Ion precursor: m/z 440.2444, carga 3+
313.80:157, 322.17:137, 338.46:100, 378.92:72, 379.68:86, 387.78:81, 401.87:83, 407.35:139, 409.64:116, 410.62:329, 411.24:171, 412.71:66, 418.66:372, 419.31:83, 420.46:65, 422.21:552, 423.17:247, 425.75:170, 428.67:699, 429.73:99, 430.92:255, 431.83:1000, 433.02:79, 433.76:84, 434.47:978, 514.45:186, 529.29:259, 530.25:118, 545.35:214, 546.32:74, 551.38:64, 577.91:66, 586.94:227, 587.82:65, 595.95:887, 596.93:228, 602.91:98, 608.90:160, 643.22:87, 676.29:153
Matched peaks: 545.35 -> y5, 676.29 -> y6 +M, 407.35 -> y7++ +H, 514.45 -> y9++ +VD, 595.95 -> y10++ +Y, 643.22 -> b5, 322.17 -> b5++, 387.78 -> b6++ +M, 551.38 -> b9++ +ITL, 577.91 -> b10-H2O++, 586.94 -> b10++ or y10-H2O++, 434.47 -> precursor-H2O+++, 546.32 -> y5 M+1
Best hit: KYVDHMITLAK (confidence 0.99)
Modifications: none
Elemental formula: C60H99N15O16S
Calculated monoisotopic mass: 1317.7115 Da
Mass error: -0.1 ppm
Matched intensity: 36%
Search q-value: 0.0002
From protein: Large ribosomal subunit protein bL17c (CHLRE_02g108850v5, A8I3M4)
Precursor neutral mass: 1317.711 Da
Order not fixed by the main ion series: V3-D4, I7-L9, A10-K11

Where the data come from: This one is from Chlamydomonas reinhardtii. Conditions of this sample: run type: fraction series; strain: UTEX 2337 (cell wall-less); material: whole cells; extract: nuclear extract (CelLytic PN kit); method: size exclusion fractionation (BioSep-SEC-s4000), Orbitrap Fusion; fraction: 14. Proteolysis: trypsin. Fragments were measured at unit resolution, so match them within 0.5 m/z.